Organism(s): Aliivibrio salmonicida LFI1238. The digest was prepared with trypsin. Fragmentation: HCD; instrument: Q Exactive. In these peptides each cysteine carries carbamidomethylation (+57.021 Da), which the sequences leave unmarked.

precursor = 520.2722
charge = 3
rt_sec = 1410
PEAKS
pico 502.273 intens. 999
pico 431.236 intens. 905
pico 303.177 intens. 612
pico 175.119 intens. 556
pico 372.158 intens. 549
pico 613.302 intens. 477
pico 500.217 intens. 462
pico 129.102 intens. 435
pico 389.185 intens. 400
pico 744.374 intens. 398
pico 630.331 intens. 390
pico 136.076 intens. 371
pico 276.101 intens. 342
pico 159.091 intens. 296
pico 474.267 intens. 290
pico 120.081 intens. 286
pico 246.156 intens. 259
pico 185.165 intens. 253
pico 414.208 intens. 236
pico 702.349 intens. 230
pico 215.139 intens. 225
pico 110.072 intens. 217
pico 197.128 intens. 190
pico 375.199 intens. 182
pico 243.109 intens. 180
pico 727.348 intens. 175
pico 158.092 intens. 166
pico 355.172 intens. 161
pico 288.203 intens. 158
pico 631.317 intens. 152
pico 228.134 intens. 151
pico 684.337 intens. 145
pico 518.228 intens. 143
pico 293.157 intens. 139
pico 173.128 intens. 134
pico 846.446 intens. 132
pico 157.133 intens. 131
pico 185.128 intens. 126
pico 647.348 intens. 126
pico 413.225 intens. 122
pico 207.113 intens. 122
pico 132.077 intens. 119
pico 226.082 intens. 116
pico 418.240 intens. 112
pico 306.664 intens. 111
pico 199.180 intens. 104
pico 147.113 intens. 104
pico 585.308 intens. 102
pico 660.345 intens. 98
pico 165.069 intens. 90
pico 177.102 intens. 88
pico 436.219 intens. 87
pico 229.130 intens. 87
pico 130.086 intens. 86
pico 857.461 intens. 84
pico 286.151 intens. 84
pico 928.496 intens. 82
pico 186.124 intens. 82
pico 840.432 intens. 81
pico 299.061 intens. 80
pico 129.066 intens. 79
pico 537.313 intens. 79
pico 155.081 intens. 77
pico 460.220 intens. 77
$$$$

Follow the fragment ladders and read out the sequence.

The precursor ion at m/z 520.2722 carries charge 3+, so its neutral mass is 1557.795 Da.

Start at 19.018 (water plus a proton) and follow the y series from the C-terminus:
y1 175.119: +156.101 = R
y2 246.156: +71.037 = A
y3 303.177: +57.021 = G
y4 431.236: +128.059 = Q
y5 502.273: +71.037 = A
y6 630.331: +128.058 = Q
y7 744.374: +114.043 = N
y8 857.461: +113.087 = L/I
y9 928.496: +71.035 = A
From the last y ion up to MH+: 630.31 = a gap, left open

Reading from the N-terminal end, the b series starts at a proton (1.007):
b(n) 518.228: +517.221 = a gap, left open
b(n) 631.317: +113.089 = L/I
b(n) 702.349: +71.032 = A

Sequence with mass gaps: [517.221 Da]LALNQAQGAR. L = Leu or Ile.

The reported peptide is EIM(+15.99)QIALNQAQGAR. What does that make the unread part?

517.221: EIM(+15.99)Q, 517.221 by calculation
Calculated mass 1557.793 Da; observed 1557.795 Da.

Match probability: 99%
Peak labels: [(175.119, "y_1"), (246.156, "y_2"), (303.177, "y_3"), (431.236, "y_4"), (502.273, "y_5"), (630.331, "y_6"), (744.374, "y_7"), (857.461, "y_8"), (928.496, "y_9"), (518.228, "b_4"), (631.317, "b_5"), (702.349, "b_6"), (158.092, "y_1-NH3"), (229.130, "y_2-NH3"), (286.151, "y_3-NH3"), (413.225, "y_4-H2O"), (414.208, "y_4-NH3"), (727.348, "y_7-NH3"), (840.432, "y_8-NH3"), (372.158, "b_3-H2O"), (500.217, "b_4-H2O"), (613.302, "b_5-H2O"), (684.337, "b_6-H2O"), (215.139, "a_2"), (129.066, "internal GA"), (157.133, "internal IA-CO"), (185.128, "internal IA"), (228.134, "internal LN"), (243.109, "internal NQ"), (276.101, "internal M(+15.99)Q"), (389.185, "internal IM(+15.99)Q"), (460.220, "internal M(+15.99)QIA")]